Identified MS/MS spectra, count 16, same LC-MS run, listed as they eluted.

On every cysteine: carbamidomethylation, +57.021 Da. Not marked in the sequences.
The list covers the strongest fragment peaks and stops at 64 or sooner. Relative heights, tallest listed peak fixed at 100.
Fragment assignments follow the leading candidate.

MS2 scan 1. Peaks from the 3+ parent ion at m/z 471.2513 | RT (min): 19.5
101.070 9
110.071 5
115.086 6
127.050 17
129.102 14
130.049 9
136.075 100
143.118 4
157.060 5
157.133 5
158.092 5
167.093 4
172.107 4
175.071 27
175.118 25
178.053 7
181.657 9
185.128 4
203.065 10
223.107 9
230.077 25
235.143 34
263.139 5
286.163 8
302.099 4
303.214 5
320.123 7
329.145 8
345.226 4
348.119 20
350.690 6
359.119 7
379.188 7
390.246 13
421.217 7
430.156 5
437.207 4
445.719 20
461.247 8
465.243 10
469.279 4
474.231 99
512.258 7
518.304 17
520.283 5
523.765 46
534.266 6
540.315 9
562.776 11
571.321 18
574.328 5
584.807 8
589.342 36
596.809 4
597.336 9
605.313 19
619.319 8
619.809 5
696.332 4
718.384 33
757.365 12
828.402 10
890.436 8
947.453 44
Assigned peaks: 101.070 = immonium Q, 158.092 = y1-NH3, 175.118 = y1, 286.163 = y5(2+), 345.226 = y3, 421.217 = b7(2+), 465.243 = precursor-H2O(3+), 512.258 = b4-NH3, 520.283 = y9(2+), 534.266 = b9(2+), 562.776 = b10(2+), 571.321 = y5, 584.807 = y10(2+), 619.319 = b11(2+)
Interpretation: SRERPSQPEGLR
Match probability: 0.90
Precursor mass error: -0.5 ppm
Source protein: Eukaryotic translation initiation factor 4 gamma 1 (Eif4g1, Q6NZJ6)
Measured neutral mass: 1410.732 Da
Stretches of unproven order: S1-R2, R4-Q7, P8-E9

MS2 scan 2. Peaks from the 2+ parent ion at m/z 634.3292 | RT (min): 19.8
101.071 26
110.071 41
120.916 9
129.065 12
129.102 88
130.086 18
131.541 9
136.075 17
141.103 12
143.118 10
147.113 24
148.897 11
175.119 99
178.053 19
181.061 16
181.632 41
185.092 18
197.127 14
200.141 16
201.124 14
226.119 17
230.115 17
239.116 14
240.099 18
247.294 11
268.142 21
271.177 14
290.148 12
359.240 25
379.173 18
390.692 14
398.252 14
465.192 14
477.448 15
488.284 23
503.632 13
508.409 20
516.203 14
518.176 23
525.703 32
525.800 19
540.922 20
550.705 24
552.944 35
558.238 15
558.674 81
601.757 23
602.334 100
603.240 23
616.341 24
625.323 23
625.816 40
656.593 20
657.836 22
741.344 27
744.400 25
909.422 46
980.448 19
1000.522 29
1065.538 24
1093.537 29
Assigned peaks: 101.071 = immonium Q, 175.119 = y1, 268.142 = b2, 271.177 = y2-NH3, 359.240 = y3, 379.173 = b3-NH3, 390.692 = b6(2+), 488.284 = y4, 616.341 = y5, 625.323 = precursor-H2O(2+), 625.816 = precursor-NH3(2+), 744.400 = y6, 909.422 = b7, 980.448 = b8, 1000.522 = y8, 1065.538 = a9, 1093.537 = b9
Interpretation: (-17.03)-QRQQQQEALR
Match probability: 0.99
Precursor mass error: +0.7 ppm
Source protein: GRB10-interacting GYF protein 2 (Gigyf2, Q6Y7W8)
Measured neutral mass: 1266.644 Da
Stretches of unproven order: Q1-R2

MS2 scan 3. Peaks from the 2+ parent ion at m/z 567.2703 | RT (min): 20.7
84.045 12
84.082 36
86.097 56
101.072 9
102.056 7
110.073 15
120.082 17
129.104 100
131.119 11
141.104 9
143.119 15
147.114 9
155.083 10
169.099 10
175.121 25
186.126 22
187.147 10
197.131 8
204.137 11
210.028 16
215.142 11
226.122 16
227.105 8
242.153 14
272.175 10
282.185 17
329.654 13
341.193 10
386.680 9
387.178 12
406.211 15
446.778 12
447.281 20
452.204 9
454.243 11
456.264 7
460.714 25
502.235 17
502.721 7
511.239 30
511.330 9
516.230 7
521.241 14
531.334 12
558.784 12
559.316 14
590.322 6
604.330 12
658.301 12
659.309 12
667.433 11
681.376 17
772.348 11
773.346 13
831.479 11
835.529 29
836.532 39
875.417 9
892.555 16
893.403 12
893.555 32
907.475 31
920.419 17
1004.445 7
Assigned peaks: 86.097 = immonium L/I, 110.073 = immonium H, 120.082 = immonium F, 175.121 = y1, 187.147 = a2, 197.131 = b2-H2O, 215.142 = b2, 329.654 = y6(2+), 386.680 = y7(2+), 406.211 = y4, 521.241 = y5, 658.301 = y6, 772.348 = y7
Interpretation: LTFNHDGSSR
Match probability: 0.99
Precursor mass error: -0.1 ppm
Source protein: 182 kDa tankyrase-1-binding protein (Tnks1bp1, P58871)
Measured neutral mass: 1132.526 Da
Stretches of unproven order: L1-T2, G7-S9

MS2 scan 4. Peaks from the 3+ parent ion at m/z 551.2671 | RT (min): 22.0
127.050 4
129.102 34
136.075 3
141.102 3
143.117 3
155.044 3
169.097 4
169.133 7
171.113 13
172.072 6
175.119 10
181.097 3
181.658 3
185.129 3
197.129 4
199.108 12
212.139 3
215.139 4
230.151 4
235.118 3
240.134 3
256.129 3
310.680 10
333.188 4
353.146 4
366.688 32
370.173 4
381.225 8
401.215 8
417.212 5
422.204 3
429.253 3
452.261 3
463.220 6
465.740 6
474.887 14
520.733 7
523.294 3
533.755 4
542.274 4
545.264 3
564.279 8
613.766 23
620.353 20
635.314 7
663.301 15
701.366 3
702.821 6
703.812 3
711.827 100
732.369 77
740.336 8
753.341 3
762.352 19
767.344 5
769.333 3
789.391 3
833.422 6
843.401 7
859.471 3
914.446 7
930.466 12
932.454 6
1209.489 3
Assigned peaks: 175.119 = y1, 212.139 = b2-H2O, 230.151 = b2, 333.188 = y3, 463.220 = y7(2+), 474.887 = y12(3+), 520.733 = y8(2+), 545.264 = precursor-H2O(3+), 613.766 = y10(2+), 663.301 = y11(2+), 702.821 = y12-H2O(2+), 711.827 = y12(2+), 753.341 = y13-H2O(2+), 762.352 = y13(2+), 769.333 = y6, 1209.489 = y10-NH3
Interpretation: KTPVGEDRFCEASR
Match probability: 0.99
Precursor mass error: +0.6 ppm
Source protein: 182 kDa tankyrase-1-binding protein (Tnks1bp1, P58871)
Measured neutral mass: 1650.779 Da
Stretches of unproven order: G5-E6, F9-E11, A12-S13

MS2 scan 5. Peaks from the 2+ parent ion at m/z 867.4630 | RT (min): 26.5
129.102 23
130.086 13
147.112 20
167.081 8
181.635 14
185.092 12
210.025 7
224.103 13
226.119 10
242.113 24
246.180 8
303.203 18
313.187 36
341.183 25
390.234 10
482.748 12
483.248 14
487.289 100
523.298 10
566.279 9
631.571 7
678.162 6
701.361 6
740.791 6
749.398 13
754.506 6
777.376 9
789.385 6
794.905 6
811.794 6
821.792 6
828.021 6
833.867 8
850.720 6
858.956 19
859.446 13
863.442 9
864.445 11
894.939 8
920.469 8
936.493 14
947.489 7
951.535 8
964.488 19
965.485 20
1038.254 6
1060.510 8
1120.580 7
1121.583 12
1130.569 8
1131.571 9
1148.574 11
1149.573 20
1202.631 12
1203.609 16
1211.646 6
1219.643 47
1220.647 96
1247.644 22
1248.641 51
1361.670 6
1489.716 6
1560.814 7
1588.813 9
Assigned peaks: 129.102 = y1-H2O, 130.086 = y1-NH3, 147.112 = y1, 224.103 = internal-PSG-H2O, 242.113 = internal-PSG, 246.180 = y2, 303.203 = y3, 341.183 = internal-VPSG, 390.234 = y4, 482.748 = b9(2+), 483.248 = b9(2+)+i, 487.289 = y5, 523.298 = b5, 566.279 = b11-NH3(2+), 749.398 = b7, 858.956 = precursor-NH3(2+), 863.442 = b8, 936.493 = a9, 964.488 = b9, 965.485 = b9+i, 1120.580 = a11, 1130.569 = b11-H2O, 1131.571 = b11-H2O+i, 1148.574 = b11, 1211.646 = y12, 1219.643 = a12, 1247.644 = b12, 1560.814 = y16-NH3
Interpretation: RPPTAPENTPSVPSGVK
Match probability: 0.99
Precursor mass error: +0.4 ppm
Source protein: Protein PRRC2A (Prrc2a, Q7TSC1)
Measured neutral mass: 1732.911 Da
Stretches of unproven order: R1-A5, P6-E7, P10-S11

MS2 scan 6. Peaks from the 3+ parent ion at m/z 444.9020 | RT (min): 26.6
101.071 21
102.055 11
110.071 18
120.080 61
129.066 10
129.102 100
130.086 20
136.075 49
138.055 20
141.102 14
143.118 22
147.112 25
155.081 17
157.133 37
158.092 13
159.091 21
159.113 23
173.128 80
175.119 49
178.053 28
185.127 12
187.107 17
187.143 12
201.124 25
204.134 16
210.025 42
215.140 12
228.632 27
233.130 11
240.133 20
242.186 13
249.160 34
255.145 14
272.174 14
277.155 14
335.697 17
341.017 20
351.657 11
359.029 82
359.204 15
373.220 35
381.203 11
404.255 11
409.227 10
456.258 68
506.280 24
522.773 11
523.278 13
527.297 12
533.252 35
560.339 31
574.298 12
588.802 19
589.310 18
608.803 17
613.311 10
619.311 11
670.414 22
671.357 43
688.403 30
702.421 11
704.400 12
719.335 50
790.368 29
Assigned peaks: 101.071 = immonium Q, 136.075 = immonium Y, 158.092 = y1-NH3, 175.119 = y1, 228.632 = y4(2+), 249.160 = a2, 255.145 = y2-NH3, 272.174 = y2, 277.155 = b2, 359.204 = y3, 456.258 = y4, 527.297 = y5, 671.357 = y7
Interpretation: YIASVQGSAPSPR
Match probability: 0.99
Precursor mass error: +0.6 ppm
Source protein: E3 SUMO-protein ligase RanBP2 (Ranbp2, Q9ERU9)
Measured neutral mass: 1331.684 Da
Stretches of unproven order: Y1-I2, A3-Q6, G7-S8

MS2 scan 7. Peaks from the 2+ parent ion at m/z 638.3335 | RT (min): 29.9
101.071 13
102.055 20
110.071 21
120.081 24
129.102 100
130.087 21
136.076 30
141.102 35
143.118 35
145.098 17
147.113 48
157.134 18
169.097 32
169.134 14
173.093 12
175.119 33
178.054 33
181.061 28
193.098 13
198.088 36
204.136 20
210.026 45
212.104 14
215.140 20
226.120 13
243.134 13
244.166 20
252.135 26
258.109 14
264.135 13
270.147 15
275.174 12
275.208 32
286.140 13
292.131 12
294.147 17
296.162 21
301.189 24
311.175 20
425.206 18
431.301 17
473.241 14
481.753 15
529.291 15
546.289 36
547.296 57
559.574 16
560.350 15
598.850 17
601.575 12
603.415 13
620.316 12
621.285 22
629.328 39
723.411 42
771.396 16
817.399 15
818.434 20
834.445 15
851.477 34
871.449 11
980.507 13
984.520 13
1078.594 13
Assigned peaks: 101.071 = immonium Q, 102.055 = immonium E, 129.102 = y1-H2O, 130.087 = y1-NH3, 136.076 = immonium Y, 147.113 = y1, 275.208 = y2, 286.140 = internal-EGV, 296.162 = b3, 425.206 = b4, 431.301 = y4, 481.753 = y8-H2O(2+), 547.296 = y9(2+), 560.350 = y5, 629.328 = precursor-H2O(2+), 723.411 = y6, 834.445 = y7-NH3, 851.477 = y7, 980.507 = y8
Interpretation: (-17.03)-QALEQYEGVKK
Match probability: 0.99
Precursor mass error: +1.4 ppm
Source protein: Switch-associated protein 70 (Swap70, Q6A028)
Measured neutral mass: 1274.652 Da
Stretches of unproven order: Q1-A2, G8-V9

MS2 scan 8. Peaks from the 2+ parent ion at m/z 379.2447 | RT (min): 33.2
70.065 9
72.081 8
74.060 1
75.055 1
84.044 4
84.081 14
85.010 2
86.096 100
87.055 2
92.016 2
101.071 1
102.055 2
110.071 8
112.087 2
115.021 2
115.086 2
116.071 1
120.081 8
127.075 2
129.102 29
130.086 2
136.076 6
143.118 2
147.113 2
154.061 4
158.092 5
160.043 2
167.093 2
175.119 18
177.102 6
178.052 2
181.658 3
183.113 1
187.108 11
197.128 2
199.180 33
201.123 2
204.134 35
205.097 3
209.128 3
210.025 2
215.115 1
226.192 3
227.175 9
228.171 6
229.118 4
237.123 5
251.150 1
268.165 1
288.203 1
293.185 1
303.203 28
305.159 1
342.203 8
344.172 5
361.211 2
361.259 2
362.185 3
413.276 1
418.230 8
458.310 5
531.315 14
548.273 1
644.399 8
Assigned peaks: 72.081 = immonium V, 84.081 = immonium K-NH3, 86.096 = immonium L/I, 129.102 = y1-H2O, 130.086 = y1-NH3, 147.113 = y1, 187.108 = y2-NH3, 199.180 = a2, 201.123 = internal-ID-CO, 204.134 = y2, 227.175 = b2, 229.118 = internal-ID, 303.203 = y3, 342.203 = b3, 531.315 = y5, 644.399 = y6
Interpretation: IIDLVGK
Match probability: 0.98
Precursor mass error: +0.4 ppm
Source protein: Protein jagged-1/2 predicted ferredoxin-like domain-containing protein (Jag1, Q8C5M7)
Measured neutral mass: 756.475 Da
Stretches of unproven order: none

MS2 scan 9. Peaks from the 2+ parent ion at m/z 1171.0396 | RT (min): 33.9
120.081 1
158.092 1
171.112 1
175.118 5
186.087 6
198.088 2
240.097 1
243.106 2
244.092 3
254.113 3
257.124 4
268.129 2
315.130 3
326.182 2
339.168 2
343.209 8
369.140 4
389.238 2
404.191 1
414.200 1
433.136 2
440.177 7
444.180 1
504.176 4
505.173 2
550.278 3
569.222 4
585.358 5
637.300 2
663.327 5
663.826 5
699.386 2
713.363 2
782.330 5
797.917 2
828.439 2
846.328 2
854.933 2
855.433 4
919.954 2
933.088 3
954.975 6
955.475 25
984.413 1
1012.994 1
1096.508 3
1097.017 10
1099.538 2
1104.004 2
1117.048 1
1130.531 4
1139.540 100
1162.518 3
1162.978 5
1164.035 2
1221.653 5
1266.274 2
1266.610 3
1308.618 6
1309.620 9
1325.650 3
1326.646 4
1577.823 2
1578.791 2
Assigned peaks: 158.092 = y1-NH3, 175.118 = y1, 254.113 = b2-CH4SO, 326.182 = y3-NH3, 343.209 = y3, 369.140 = b3-CH4SO, 433.136 = b3, 440.177 = b4-CH4SO, 504.176 = b4, 550.278 = y10(2+), 569.222 = b5-CH4SO, 663.327 = y12(2+), 663.826 = y12(2+)+i, 699.386 = y6, 782.330 = b7-CH4SO, 797.917 = y15(2+), 828.439 = y7, 846.328 = b7, 854.933 = y16(2+), 954.975 = y18(2+), 1099.538 = y10, 1162.518 = precursor-NH3(2+), 1308.618 = y12-NH3, 1309.620 = y12-NH3+i, 1325.650 = y12, 1326.646 = y12+i, 1577.823 = y15-NH3
Interpretation: (+42.01)-M(+15.99)QDAENVAVPEAAEERAEPAR
Match probability: 0.99
Precursor mass error: -0.2 ppm
Source protein: Eukaryotic translation initiation factor 3 subunit B (Eif3b, Q8JZQ9)
Measured neutral mass: 2340.065 Da
Stretches of unproven order: M1-D3, A8-V9, P10-E11, A12-E14, R16-E18, P19-A20

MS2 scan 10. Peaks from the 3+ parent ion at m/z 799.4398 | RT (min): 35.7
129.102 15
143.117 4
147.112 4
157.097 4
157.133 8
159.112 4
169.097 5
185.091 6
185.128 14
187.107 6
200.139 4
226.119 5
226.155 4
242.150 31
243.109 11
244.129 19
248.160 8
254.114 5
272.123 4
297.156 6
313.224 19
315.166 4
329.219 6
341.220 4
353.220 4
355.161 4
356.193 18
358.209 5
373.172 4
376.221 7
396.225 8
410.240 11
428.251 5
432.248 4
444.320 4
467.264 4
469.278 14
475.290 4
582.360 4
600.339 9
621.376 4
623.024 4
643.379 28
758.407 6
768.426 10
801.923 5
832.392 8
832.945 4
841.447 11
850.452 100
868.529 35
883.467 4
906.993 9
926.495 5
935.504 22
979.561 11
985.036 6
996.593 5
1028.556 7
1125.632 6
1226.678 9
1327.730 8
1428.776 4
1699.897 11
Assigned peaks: 129.102 = y1-H2O, 147.112 = y1, 157.097 = internal-GV, 157.133 = a2, 159.112 = internal-VS-CO, 169.097 = internal-PA, 185.091 = internal-PS, 185.128 = b2, 187.107 = internal-VS, 226.119 = internal-QP, 226.155 = internal-PK, 242.150 = b3, 244.129 = internal-GVS, 248.160 = y2, 254.114 = internal-PSS-H2O, 272.123 = internal-PSS, 313.224 = a4, 315.166 = internal-AGVS, 341.220 = b4, 355.161 = internal-EQP, 358.209 = y3-H2O, 373.172 = internal-PSST, 376.221 = y3, 396.225 = internal-PAVQ, 410.240 = b5-H2O, 428.251 = b5, 475.290 = y4, 621.376 = internal-PKPAVQ, 643.379 = y6, 758.407 = y14(2+), 801.923 = y15(2+), 841.447 = y16-H2O(2+), 850.452 = y16(2+), 868.529 = y8, 906.993 = y17(2+), 926.495 = y18-H2O(2+), 935.504 = y18(2+), 979.561 = y9-NH3, 985.036 = y19(2+), 996.593 = y9, 1028.556 = y20(2+), 1125.632 = y10, 1226.678 = y11, 1327.730 = y12, 1428.776 = y13, 1699.897 = y16
Interpretation: LAGVSVGLPSSTTTEQPKPAVQTK
Match probability: 0.99
Precursor mass error: +0.7 ppm
Source protein: Mitogen-activated protein kinase kinase kinase 1 (Map3k1, P53349)
Measured neutral mass: 2395.298 Da
Stretches of unproven order: L1-A2, P17-K18, P19-A20

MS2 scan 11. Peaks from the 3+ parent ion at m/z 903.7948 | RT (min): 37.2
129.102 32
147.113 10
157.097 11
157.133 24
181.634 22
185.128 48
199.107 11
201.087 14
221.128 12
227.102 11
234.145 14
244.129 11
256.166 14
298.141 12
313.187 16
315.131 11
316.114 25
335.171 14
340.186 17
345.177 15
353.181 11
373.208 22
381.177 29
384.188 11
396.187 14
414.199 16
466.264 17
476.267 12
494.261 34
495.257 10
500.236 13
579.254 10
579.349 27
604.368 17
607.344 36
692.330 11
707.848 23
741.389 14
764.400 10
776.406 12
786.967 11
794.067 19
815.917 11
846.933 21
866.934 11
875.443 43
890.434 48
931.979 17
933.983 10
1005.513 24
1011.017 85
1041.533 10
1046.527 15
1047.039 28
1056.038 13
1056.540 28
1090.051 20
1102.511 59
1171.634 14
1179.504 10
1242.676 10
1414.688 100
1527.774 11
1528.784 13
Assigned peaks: 129.102 = a2, 157.097 = b2, 244.129 = b3, 313.187 = internal-PSK, 340.186 = internal-PEL, 381.177 = internal-PGPE, 414.199 = b5-H2O, 494.261 = internal-PGPEL, 607.344 = internal-PGPELL, 707.848 = y14(2+), 890.434 = y9, 933.983 = y18(2+), 1011.017 = y20(2+), 1046.527 = b22(2+), 1090.051 = y22(2+), 1102.511 = y11, 1414.688 = y14, 1527.774 = y15, 1528.784 = y15+i
Interpretation: VGSSTVSAPGPELLPSKPDGSQGGELSR
Match probability: 0.90
Precursor mass error: +0.3 ppm
Source protein: Isoform 2 of Protein transport protein Sec16A (Sec16a, E9QAT4-2)
Measured neutral mass: 2708.363 Da
Stretches of unproven order: V1-G2, S4-V6, S7-A8, P9-G10, P11-L13, P15-K17, P18-D19, G20-Q22, G23-R28

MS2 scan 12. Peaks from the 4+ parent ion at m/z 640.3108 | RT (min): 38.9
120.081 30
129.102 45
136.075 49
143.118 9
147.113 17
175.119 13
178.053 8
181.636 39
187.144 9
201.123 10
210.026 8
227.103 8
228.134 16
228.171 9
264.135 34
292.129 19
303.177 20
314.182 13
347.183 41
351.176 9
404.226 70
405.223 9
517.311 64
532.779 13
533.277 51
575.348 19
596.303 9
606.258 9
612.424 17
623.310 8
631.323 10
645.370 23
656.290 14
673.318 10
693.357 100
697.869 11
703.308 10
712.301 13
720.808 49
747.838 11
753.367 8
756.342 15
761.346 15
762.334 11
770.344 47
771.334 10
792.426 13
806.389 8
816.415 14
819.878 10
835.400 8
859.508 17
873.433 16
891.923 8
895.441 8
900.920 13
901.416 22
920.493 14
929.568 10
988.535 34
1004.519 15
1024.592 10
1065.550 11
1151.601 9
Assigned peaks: 120.081 = immonium F, 129.102 = y1-H2O, 136.075 = immonium Y, 147.113 = y1, 314.182 = internal-KNA, 347.183 = y6(2+), 596.303 = y5, 656.290 = b11(2+), 693.357 = y6, 712.301 = b12-NH3(2+), 720.808 = b12(2+), 761.346 = b13-H2O(2+), 770.344 = b13(2+), 792.426 = y7, 819.878 = b14(2+), 920.493 = y8, 1004.519 = y18-NH3(2+)
Interpretation: DRM(+15.99)DKNASTFEEVVQVPSAYQK
Match probability: 0.90
Precursor mass error: +0.9 ppm
Source protein: Src substrate cortactin (Cttn, Q60598)
Measured neutral mass: 2557.214 Da
Stretches of unproven order: D1-E11, S18-Q21

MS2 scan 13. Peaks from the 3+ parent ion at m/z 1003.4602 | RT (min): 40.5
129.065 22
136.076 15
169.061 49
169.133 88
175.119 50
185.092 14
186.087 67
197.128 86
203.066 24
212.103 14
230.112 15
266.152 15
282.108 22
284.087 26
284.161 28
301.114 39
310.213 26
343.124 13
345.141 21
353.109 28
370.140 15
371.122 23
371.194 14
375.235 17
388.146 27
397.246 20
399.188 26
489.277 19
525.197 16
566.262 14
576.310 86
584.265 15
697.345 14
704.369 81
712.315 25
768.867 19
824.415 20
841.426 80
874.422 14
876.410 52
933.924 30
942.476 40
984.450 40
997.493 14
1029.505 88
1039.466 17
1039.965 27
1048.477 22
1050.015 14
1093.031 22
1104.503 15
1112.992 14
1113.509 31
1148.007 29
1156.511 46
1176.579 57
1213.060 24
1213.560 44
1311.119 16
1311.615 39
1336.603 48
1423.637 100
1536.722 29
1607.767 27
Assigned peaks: 169.061 = b2-NH3, 169.133 = internal-PV-CO, 175.119 = y1, 185.092 = internal-SP, 186.087 = b2, 197.128 = internal-PV, 203.066 = internal-DS, 212.103 = internal-QT-H2O, 230.112 = internal-QT, 266.152 = internal-SPV-H2O, 284.087 = b3-NH3, 284.161 = internal-SPV, 301.114 = b3, 310.213 = internal-PVL, 345.141 = internal-SEQ, 370.140 = b4-H2O, 371.122 = b4-NH3, 375.235 = y3, 388.146 = b4, 397.246 = internal-SPVL, 399.188 = internal-DSPV, 489.277 = y4, 566.262 = b6-H2O, 576.310 = y5, 584.265 = b6, 697.345 = b7, 704.369 = y6, 712.315 = y12(2+), 768.867 = y13(2+), 841.426 = y7, 876.410 = y16(2+), 933.924 = y17(2+), 942.476 = y8, 984.450 = y18(2+), 1029.505 = y9, 1039.466 = y19-H2O(2+), 1039.965 = y19-NH3(2+), 1048.477 = y19(2+), 1112.992 = y20(2+), 1148.007 = y21-NH3(2+), 1156.511 = y21(2+), 1176.579 = y10, 1213.060 = y22(2+), 1213.560 = y22(2+)+i, 1311.119 = y24(2+), 1311.615 = y24(2+)+i, 1336.603 = y11, 1423.637 = y12, 1536.722 = y13, 1607.767 = y14
Interpretation: GQDSPVLSEQTDGSALSCFSTHQSNSLR
Match probability: 0.99
Precursor mass error: +0.3 ppm
Source protein: AMSH-like protease (Stambpl1, Q76N33)
Measured neutral mass: 3007.359 Da
Stretches of unproven order: G1-Q2, P5-V6, G13-S14, S26-L27

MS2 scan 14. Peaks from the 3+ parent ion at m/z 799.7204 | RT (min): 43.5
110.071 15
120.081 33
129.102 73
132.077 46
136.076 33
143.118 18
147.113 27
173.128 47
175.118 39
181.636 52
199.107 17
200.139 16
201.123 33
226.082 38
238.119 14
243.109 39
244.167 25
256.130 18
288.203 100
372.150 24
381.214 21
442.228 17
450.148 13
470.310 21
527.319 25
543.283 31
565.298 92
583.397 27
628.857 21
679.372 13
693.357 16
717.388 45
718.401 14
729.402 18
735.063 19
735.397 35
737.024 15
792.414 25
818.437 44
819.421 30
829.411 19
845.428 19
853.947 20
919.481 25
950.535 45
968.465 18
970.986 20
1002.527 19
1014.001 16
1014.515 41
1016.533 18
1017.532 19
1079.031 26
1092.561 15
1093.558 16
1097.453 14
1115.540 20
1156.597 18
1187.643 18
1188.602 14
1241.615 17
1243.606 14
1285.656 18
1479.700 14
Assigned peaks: 110.071 = immonium H, 120.081 = immonium F, 129.102 = y1-H2O, 136.076 = immonium Y, 147.113 = y1, 226.082 = b2-NH3, 238.119 = internal-PSA-H2O, 243.109 = b2, 256.130 = internal-PSA, 372.150 = b3, 381.214 = y3, 565.298 = y5, 1017.532 = y9-H2O, 1092.561 = y10, 1093.558 = y10+i
Interpretation: NQESSFNLTHFGTQQIPSAYK
Match probability: 0.90
Precursor mass error: -0.1 ppm
Source protein: Mitogen-activated protein kinase kinase kinase 1 (Map3k1, P53349)
Measured neutral mass: 2396.139 Da
Stretches of unproven order: N1-Q2, S4-F11, G12-I16, P17-S18, A19-Y20

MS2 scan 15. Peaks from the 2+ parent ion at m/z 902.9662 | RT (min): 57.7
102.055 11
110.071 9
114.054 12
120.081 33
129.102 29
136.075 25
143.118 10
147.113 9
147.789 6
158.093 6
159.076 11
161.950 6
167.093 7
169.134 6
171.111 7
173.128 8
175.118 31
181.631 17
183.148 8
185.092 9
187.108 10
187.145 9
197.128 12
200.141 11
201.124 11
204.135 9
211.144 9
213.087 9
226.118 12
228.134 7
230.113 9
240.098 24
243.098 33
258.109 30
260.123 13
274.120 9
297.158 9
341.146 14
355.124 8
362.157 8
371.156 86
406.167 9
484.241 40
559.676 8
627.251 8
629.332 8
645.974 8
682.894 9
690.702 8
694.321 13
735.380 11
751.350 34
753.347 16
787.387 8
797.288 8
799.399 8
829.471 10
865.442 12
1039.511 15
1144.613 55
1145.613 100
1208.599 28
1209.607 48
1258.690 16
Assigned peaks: 102.055 = immonium E, 114.054 = b1, 136.075 = immonium Y, 158.093 = y1-NH3, 175.118 = y1, 243.098 = b2, 297.158 = internal-PQA, 371.156 = b3, 484.241 = b4, 735.380 = y6-CH4SO, 1144.613 = y10-CH4SO, 1208.599 = y10
Interpretation: (+42.01)-AEQLLPQALYLSNM(+15.99)R
Match probability: 0.90
Precursor mass error: -0.6 ppm
Source protein: Tumor necrosis factor alpha-induced protein 3 (Tnfaip3, Q60769)
Measured neutral mass: 1803.918 Da
Stretches of unproven order: P6-M14

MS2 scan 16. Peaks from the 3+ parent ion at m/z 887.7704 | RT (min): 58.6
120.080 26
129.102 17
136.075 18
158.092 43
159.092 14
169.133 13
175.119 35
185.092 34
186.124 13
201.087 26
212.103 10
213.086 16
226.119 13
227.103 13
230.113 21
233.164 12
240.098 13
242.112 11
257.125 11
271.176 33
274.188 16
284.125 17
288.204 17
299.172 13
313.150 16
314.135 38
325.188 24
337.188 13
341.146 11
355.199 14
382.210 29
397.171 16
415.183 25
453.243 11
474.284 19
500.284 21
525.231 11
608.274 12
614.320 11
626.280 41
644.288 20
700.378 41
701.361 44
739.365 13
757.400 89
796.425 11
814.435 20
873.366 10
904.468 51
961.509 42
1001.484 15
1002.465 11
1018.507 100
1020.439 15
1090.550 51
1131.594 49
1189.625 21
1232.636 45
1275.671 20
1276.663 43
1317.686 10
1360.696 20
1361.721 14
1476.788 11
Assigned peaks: 120.080 = immonium F, 158.092 = y1-NH3, 159.092 = immonium W, 175.119 = y1, 274.188 = y2, 325.188 = internal-PVQ, 341.146 = internal-NPE, 453.243 = internal-PVQQ, 500.284 = y4, 614.320 = y5, 701.361 = y6, 796.425 = y7-H2O, 814.435 = y7, 873.366 = b8, 961.509 = y8, 1020.439 = b9, 1090.550 = y9, 1189.625 = y10, 1317.686 = y11
Interpretation: LSDGEQGWFPVQQVEFISNPEVR
Match probability: 0.99
Precursor mass error: +0.9 ppm
Source protein: Rho guanine nucleotide exchange factor 5 (Arhgef5, E9Q7D5)
Measured neutral mass: 2660.289 Da
Stretches of unproven order: L1-W8, P10-Q12, P20-E21

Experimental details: The sample is from Mus musculus. Sample details: material: keratinocytes; genotype: Cre-inducible TurboID-MAP3K1 transgenic. The protease here was trypsin. MS2 spectra: HCD, acquired on Orbitrap Eclipse.